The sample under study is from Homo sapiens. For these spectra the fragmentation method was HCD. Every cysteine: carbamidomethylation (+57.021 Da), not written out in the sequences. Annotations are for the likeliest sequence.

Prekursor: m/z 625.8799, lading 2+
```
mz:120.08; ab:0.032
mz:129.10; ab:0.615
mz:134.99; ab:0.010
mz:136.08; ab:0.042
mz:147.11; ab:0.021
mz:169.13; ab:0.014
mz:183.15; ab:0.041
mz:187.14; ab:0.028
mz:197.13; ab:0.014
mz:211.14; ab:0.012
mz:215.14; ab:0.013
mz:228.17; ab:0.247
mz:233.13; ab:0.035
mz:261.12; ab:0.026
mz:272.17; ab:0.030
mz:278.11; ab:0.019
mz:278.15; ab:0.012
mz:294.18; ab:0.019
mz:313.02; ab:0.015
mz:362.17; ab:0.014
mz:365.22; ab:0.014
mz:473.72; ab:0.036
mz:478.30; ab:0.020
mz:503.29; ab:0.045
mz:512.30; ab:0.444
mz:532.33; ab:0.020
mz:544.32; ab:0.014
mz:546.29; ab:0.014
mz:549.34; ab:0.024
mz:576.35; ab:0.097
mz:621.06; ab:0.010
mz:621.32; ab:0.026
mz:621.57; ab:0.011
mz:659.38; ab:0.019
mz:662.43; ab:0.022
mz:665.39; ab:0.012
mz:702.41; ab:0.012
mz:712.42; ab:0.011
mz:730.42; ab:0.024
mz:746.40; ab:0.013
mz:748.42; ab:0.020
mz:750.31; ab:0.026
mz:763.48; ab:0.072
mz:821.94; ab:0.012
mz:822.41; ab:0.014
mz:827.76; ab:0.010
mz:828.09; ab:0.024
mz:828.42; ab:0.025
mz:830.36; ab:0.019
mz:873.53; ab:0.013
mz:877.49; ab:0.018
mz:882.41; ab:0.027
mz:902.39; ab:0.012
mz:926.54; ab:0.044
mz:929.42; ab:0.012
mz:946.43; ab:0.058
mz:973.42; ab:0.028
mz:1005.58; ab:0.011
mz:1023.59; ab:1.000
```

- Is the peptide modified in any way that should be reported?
  The answer is no.

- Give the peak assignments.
  y1 +K	147.11
y2 +F	294.18
y3 +A	365.22
y4 +L	478.30
y5 +A	549.34
y6 +L	662.43
y7 +T	763.48
y8 +Y	926.54
y9 +P	1023.59
y9^2	512.30
y10^2 +K	576.35
b2 +VK	228.17
y1-H2O	129.10
y9-H2O	1005.58
y9-H2O^2	503.29
b2-NH3	211.14
b10-NH3^2	544.32
TL-CO internal	187.14
TL-H2O internal	197.13
TL internal	215.14
PY-CO internal	233.13
PY internal	261.12
PYT internal	362.17
PYTLA internal	546.29
PYTLAL internal	659.38
immonium F	120.08
immonium Y	136.08

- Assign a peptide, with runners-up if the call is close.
  VKPYTLALAFK - very high

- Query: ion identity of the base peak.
  The peak at m/z 1023.59 is the ion y9, which here means the last 9 residues (PYTLALAFK), charge 1+.

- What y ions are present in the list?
  y1, y2, y3, y4, y5, y6, y7, y8, y9 and y10.

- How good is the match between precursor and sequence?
  The calculated value is m/z 625.8790, and the resulting error is +1.4 ppm.

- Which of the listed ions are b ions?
  b2.